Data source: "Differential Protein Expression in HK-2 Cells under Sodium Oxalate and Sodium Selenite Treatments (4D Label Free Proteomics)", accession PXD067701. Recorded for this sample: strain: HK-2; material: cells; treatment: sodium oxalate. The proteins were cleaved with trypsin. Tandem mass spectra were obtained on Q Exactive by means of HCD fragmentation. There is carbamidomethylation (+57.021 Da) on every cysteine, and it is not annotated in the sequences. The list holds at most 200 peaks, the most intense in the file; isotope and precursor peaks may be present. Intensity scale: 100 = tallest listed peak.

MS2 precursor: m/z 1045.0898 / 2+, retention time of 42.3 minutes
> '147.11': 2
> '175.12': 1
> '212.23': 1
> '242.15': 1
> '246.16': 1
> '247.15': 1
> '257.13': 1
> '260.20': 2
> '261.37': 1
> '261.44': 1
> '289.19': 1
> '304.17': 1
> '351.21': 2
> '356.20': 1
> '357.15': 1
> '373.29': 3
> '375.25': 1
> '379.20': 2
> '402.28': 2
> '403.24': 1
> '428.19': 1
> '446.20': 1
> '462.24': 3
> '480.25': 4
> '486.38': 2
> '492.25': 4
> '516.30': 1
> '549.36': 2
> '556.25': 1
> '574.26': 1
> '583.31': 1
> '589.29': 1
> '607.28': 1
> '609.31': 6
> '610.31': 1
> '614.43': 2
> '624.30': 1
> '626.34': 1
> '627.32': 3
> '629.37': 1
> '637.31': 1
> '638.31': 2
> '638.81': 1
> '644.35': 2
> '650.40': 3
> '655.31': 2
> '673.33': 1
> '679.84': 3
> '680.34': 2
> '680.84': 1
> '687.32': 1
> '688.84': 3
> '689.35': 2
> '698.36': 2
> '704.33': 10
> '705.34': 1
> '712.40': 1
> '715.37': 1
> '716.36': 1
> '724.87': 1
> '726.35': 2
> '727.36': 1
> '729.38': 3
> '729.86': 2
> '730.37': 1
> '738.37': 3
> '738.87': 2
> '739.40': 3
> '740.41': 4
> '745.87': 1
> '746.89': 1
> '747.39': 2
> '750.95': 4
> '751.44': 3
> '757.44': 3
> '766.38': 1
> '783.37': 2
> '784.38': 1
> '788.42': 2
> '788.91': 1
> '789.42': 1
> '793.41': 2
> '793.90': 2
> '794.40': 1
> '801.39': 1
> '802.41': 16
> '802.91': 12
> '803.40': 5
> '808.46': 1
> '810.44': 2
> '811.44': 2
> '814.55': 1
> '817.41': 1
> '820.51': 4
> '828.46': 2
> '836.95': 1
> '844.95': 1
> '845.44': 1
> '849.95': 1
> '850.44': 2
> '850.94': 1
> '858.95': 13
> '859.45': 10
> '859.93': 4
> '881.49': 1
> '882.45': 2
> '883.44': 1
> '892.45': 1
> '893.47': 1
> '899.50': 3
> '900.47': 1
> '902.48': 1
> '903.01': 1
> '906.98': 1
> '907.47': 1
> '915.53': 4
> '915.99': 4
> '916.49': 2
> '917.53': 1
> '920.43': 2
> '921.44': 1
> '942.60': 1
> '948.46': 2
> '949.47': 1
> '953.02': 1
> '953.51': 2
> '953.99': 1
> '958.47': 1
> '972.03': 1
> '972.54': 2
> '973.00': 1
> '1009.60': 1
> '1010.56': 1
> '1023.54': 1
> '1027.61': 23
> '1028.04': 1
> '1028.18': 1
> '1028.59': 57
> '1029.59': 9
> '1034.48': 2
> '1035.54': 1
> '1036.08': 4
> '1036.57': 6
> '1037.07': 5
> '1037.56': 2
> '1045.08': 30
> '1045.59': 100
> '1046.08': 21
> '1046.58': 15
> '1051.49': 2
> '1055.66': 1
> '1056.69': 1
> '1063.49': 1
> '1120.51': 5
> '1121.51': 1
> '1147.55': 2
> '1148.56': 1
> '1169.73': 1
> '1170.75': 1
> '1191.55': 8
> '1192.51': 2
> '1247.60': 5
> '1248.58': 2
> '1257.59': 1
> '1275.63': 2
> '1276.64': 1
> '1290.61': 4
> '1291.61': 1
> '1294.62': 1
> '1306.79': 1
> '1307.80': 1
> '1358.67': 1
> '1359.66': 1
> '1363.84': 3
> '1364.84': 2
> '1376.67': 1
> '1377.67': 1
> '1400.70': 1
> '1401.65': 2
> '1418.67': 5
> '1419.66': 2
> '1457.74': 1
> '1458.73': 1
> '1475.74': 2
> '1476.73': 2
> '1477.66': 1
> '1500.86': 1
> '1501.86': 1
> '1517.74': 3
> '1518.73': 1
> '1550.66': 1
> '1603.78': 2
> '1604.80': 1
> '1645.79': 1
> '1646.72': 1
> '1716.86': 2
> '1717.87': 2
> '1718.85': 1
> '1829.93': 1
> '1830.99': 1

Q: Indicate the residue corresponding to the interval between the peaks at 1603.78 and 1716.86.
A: They sit 113.08 apart, and that matches leucine or isoleucine (L/I) (residue mass 113.08).

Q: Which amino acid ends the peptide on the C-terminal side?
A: K = lysine.

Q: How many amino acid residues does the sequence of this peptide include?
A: Length: 19 residues.

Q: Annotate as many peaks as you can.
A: 147.11 is y1 | 260.20 is y2 | 356.20 is internal NLQ | 373.29 is y3 | 486.38 is y4 | 589.29 is b6 | 614.43 is y5 | 638.31 is b12^2+ | 638.81 is b12^2+ 13C | 679.84 is b13-H2O^2+ | 680.34 is b13-H2O^2+ 13C | 680.84 is b13-H2O^2+ 13C2 | 688.84 is b13^2+ | 698.36 is a7 | 726.35 is b7 | 729.38 is b14-H2O^2+ | 729.86 is b14-NH3^2+ | 738.37 is b14^2+ | 738.87 is b14^2+ 13C | 750.95 is y13^2+ | 783.37 is b8 | 784.38 is b8 13C | 793.41 is b15-H2O^2+ | 793.90 is b15-H2O^2+ 13C | 794.40 is b15-H2O^2+ 13C2 | 802.41 is b15^2+ | 802.91 is b15^2+ 13C | 808.46 is y14^2+ | 814.55 is y7 | 849.95 is b16-H2O^2+ | 850.44 is b16-NH3^2+ | 850.94 is b16-NH3^2+ 13C | 858.95 is b16^2+ | 859.45 is b16^2+ 13C | 902.48 is y16^2+ | 906.98 is b17-NH3^2+ | 920.43 is b9 | 942.60 is y8 | 953.02 is y17^2+ | 972.03 is b18^2+ | 972.54 is b18^2+ 13C | 1034.48 is b10 | 1036.08 is precursor-H2O^2+ | 1036.57 is precursor-NH3^2+ | 1037.07 is precursor-NH3^2+ 13C | 1045.08 is precursor^2+ | 1147.55 is b11 | 1148.56 is b11 13C | 1169.73 is y10 | 1257.59 is b12-H2O | 1275.63 is b12 | 1276.64 is b12 13C | 1306.79 is y11 | 1307.80 is y11 13C | 1358.67 is b13-H2O | 1363.84 is y12 | 1364.84 is y12 13C | 1376.67 is b13 | 1377.67 is b13 13C | 1457.74 is b14-H2O | 1458.73 is b14-NH3 | 1475.74 is b14 | 1500.86 is y13 | 1501.86 is y13 13C | 1603.78 is b15 | 1716.86 is b16 | 1717.87 is b16 13C | 1829.93 is b17

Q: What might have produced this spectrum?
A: LATSTDHGHNLQTVQLLIK - 99%

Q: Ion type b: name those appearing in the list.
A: b6, b7, b8, b9, b10, b11, b12, b13, b14, b15, b16, b17 and b18.